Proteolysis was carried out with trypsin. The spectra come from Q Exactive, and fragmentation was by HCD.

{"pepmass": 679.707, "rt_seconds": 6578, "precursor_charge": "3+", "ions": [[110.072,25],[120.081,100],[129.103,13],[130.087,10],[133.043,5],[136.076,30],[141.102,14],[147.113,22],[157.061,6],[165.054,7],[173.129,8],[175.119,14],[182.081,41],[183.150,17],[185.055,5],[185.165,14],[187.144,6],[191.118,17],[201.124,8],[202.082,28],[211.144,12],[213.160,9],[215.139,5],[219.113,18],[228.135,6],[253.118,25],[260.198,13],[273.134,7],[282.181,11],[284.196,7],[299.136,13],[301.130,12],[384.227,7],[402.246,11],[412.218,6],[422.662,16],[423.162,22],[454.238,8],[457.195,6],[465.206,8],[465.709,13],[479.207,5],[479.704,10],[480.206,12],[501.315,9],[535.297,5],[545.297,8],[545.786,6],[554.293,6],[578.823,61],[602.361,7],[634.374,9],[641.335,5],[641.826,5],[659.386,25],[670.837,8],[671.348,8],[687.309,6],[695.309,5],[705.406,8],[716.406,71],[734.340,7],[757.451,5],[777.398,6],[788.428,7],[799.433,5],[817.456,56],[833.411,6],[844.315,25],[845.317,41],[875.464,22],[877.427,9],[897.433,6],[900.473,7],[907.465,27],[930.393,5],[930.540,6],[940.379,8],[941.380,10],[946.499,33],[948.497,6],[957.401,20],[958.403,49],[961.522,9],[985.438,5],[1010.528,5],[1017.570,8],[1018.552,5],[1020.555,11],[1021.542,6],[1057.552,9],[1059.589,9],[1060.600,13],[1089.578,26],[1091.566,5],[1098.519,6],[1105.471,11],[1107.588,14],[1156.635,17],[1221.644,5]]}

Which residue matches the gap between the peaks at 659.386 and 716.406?
With a residue mass of 57.021, glycine (G) matches the gap of 57.020.

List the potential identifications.
LVANHVASDISLTGGTVVQR, 99%

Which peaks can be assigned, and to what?
110.072 -> imm. H, 175.119 -> y1, 185.165 -> a2, 213.160 -> b2, 284.196 -> b3, 402.246 -> y3, 454.238 -> b9(2+), 501.315 -> y4, 535.297 -> b5, 545.786 -> b11-17(2+), 554.293 -> b11(2+), 602.361 -> y5, 634.374 -> b6, 659.386 -> y6, 705.406 -> b7, 716.406 -> y7, 799.433 -> y8-18, 817.456 -> y8, 907.465 -> b9, 930.540 -> y9, 1017.570 -> y10, 1020.555 -> b10, 1089.578 -> b11-18, 1107.588 -> b11

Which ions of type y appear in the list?
y1, y3, y4, y5, y6, y7, y8, y9 and y10.